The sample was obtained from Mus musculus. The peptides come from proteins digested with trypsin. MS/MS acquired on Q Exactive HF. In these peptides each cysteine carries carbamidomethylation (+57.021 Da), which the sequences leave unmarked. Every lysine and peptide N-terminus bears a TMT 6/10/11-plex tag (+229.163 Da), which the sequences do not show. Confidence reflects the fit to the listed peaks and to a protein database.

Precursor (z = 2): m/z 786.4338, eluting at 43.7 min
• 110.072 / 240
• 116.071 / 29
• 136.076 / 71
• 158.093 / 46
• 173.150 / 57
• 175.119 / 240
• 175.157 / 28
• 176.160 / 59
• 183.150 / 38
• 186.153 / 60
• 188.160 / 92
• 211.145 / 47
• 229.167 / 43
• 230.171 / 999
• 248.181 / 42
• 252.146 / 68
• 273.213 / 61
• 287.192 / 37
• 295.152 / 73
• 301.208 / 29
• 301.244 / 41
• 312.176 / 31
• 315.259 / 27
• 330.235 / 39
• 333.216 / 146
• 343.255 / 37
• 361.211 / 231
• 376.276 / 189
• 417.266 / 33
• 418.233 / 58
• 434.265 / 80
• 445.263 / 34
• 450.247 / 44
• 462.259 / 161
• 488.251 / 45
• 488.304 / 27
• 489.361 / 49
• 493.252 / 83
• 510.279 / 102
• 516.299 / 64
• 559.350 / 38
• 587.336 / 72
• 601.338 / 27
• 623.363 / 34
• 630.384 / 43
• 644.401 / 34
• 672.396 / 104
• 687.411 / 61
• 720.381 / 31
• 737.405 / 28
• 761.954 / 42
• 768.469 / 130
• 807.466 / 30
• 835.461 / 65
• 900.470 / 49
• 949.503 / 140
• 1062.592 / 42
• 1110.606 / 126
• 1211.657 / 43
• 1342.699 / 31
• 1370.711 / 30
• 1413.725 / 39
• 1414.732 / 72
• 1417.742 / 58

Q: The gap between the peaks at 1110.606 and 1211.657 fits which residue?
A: The interval measures 101.051 and matches threonine (T), residue mass 101.048.

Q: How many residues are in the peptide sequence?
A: Residues: 11.

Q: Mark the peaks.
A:
175.119: y1 +R
312.176: y2 +H
510.279: y4 +PT
623.363: y5 +L
737.405: y6 +N
900.470: y7 +Y
1110.606: y9 +PL
1211.657: y10 +T
361.211: b1 +M
462.259: b2 +T
672.396: b4 +PL
835.461: b5 +Y
949.503: b6 +N
1062.592: b7 +L
158.093: y1-NH3
295.152: y2-NH3
493.252: y4-NH3
720.381: y6-NH3
333.216: a1
434.265: a2
644.401: a4
807.466: a5
183.150: internal-PL-CO
211.145: internal-PL
488.251: internal-PLYN
601.338: internal-PLYNL
110.072: immonium H
136.076: immonium Y
230.171: intact tag

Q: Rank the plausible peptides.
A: MTPLYNLPTHR (0.99)

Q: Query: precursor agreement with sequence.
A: We calculate m/z 786.4319, so the error is +2.4 ppm.

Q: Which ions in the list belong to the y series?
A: y1, y2, y4, y5, y6, y7, y9 and y10.